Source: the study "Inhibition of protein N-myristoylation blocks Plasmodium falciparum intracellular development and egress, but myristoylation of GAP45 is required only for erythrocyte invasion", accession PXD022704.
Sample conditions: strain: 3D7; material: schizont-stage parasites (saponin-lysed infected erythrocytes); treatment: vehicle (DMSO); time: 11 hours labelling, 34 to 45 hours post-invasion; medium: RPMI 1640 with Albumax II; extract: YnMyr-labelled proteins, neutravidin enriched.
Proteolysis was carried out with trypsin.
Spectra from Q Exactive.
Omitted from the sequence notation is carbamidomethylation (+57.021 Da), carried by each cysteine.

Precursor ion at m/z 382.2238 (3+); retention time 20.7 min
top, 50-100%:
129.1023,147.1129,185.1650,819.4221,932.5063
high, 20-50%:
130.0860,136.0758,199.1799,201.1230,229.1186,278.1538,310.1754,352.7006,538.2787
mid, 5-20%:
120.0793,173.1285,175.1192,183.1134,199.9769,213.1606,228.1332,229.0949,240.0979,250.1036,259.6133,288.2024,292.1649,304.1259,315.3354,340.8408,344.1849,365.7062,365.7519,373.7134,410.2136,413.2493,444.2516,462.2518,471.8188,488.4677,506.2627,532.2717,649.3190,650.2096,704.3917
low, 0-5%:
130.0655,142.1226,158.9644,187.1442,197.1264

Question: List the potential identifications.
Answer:
* VIIDNKESVK (99%)

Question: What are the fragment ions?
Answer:
y1-H2O 129.1023
y1-NH3 130.0860
y1 147.1129
a2 185.1650
int(ID-CO) 201.1230
b2 213.1606
int(ID) 229.1186
y6-NH3^2 344.1849
y6^2 352.7006
y7^2 410.2136
y4 462.2518
y6 704.3917
y7 819.4221
y8 932.5063

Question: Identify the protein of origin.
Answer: Eukaryotic translation initiation factor 3 subunit M (PF3D7_0418200, Q8I1Q5), residues 88 to 97.

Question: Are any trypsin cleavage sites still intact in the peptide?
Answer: The chain stayed uncut after K6, which makes 1.

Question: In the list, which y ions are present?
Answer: y1, y4, y6, y7 and y8.